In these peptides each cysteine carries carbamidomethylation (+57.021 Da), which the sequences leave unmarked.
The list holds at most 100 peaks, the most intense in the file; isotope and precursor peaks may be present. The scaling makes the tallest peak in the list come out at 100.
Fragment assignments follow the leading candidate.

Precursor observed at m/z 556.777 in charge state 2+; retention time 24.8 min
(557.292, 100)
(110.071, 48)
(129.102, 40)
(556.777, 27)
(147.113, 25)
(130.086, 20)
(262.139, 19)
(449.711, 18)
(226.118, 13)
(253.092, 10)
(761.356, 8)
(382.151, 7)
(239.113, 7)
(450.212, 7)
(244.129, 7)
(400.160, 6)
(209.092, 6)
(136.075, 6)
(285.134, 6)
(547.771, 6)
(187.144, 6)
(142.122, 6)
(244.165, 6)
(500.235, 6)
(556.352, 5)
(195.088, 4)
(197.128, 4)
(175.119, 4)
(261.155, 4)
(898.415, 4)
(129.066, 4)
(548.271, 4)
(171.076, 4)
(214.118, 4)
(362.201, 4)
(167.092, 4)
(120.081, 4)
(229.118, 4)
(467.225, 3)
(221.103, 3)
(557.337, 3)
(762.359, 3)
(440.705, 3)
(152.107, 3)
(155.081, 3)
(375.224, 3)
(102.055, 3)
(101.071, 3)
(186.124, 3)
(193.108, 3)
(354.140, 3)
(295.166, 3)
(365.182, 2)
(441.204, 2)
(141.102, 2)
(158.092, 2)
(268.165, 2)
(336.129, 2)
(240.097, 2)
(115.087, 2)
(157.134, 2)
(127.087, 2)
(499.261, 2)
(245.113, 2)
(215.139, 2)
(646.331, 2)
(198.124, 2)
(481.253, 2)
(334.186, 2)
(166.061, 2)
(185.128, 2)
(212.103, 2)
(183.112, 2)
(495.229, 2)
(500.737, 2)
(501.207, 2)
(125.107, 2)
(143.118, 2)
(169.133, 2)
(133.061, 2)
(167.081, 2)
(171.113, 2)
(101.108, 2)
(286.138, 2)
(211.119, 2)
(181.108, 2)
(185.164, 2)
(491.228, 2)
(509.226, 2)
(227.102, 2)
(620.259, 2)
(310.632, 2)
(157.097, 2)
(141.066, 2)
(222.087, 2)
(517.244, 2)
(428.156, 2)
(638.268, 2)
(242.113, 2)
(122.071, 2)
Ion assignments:
- H immonium, 110.071
- y(1)-18, 129.102
- precursor^2, 556.777
- y(1), 147.113
- y(1)-17, 130.086
- y(7)^2, 449.711
- internal HD, 253.092
- y(6), 761.356
- internal TH, 239.113
- y(7)^2 M+1, 450.212
- y(2)-17, 244.129
- internal HDF, 400.160
- internal FH, 285.134
- precursor-18^2, 547.771
- a(2), 187.144
- y(8)^2, 500.235
- b(2)-18, 197.128
- y(2), 261.155
- y(7), 898.415
- precursor-18^2 M+1, 548.271
- y(3), 362.201
- F immonium, 120.081
- b(4), 467.225
- internal TH-18, 221.103
- y(6) M+1, 762.359
- y(7)-18^2, 440.705
- internal THD, 354.140
- y(7)-18^2 M+1, 441.204
- internal THD-18, 336.129
- y(4), 499.261
- b(2), 215.139
- y(5), 646.331
- y(4)-18, 481.253
- b(3)-18, 334.186
- y(8)^2 M+1, 500.737
- internal THDF, 501.207
- K immonium, 101.108
- internal FH M+1, 286.138
- internal TH-28, 211.119
- y(8)-18^2, 491.228
Best match: LTHDFHTNK
ID confidence: 0.99
PTMs: none; Calculated monoisotopic mass: 1111.5411 Da; Explained intensity: 52%; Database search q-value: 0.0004; Species: Brugia malayi

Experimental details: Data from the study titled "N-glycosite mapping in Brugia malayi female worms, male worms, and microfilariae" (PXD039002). This one is from Brugia malayi. Experimental condition: material: microfilariae; time: microfilariae; treatment: PNGase F deglycosylation in 18O water; extract: total tryptic peptides (no enrichment). Digestion protease: trypsin. Instrument and fragmentation method: Q Exactive, HCD.